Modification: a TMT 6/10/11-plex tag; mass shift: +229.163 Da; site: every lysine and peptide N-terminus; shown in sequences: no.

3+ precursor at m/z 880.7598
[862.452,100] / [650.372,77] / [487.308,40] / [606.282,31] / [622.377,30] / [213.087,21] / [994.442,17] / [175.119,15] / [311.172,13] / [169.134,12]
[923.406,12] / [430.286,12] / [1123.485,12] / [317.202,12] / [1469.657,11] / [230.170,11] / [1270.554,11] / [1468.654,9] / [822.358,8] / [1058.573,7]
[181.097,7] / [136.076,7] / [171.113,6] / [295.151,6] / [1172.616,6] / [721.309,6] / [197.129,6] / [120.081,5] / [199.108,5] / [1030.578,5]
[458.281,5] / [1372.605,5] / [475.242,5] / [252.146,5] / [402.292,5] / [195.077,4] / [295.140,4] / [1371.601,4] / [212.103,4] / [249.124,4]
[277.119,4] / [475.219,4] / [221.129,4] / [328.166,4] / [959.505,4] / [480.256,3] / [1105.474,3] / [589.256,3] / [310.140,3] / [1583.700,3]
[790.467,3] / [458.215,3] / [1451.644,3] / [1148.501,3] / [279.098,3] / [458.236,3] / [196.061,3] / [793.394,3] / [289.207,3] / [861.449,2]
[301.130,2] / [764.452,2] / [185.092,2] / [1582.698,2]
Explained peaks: 175.119 (y(1)), 475.242 (y(3)), 606.282 (y(4)), 721.309 (y(5)), 822.358 (y(6)), 923.406 (y(7)), 994.442 (y(8)), 1123.485 (y(9)), 1270.554 (y(10)), 1371.601 (y(11)), 1468.654 (y(12)), 1582.698 (y(13)), 317.202 (b(1)), 430.286 (b(2)), 487.308 (b(3)), 650.372 (b(4)), 862.452 (b(6)), 959.505 (b(7)), 1058.573 (b(8)), 1172.616 (b(9)), 295.151 (y(2)-NH3), 458.215 (y(3)-NH3), 589.256 (y(4)-NH3), 1105.474 (y(9)-H2O), 289.207 (a(1)), 402.292 (a(2)), 622.377 (a(4)), 1030.578 (a(8)), 169.134 (PV-CO internal), 171.113 (LG internal), 181.097 (PT-H2O internal), 185.092 (PD-CO internal), 197.129 (PV internal), 199.108 (PT internal), 212.103 (NP internal), 213.087 (PD internal), 221.129 (TF-CO internal), 249.124 (TF internal), 277.119 (FE internal), 301.130 (YH internal), 310.140 (PDP internal), 311.172 (PVN internal), 475.219 (PTFE internal), 120.081 (imm F), 136.076 (imm Y), 230.170 (cleaved tag), 1372.605 (y(11) iso1), 1469.657 (y(12) iso1), 1583.700 (y(13) iso1)
Hits: {"SLGYPDPVNPTFEATTDMYHR": "99%"}
PTMs: only the fixed ones
Error: +1.8 ppm
Protein's organism: Drosophila melanogaster
Neutral mass: 2639.258 Da

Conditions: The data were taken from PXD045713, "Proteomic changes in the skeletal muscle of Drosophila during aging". The sample analysed here came from Drosophila melanogaster. Recorded for this sample: run type: fraction series; strain: w1118; material: thorax (skeletal muscle), male; mixed conditions: age 1 week and 8 weeks; fraction: 15. Digest: trypsin. Spectra from Orbitrap Fusion, fragmentation method HCD.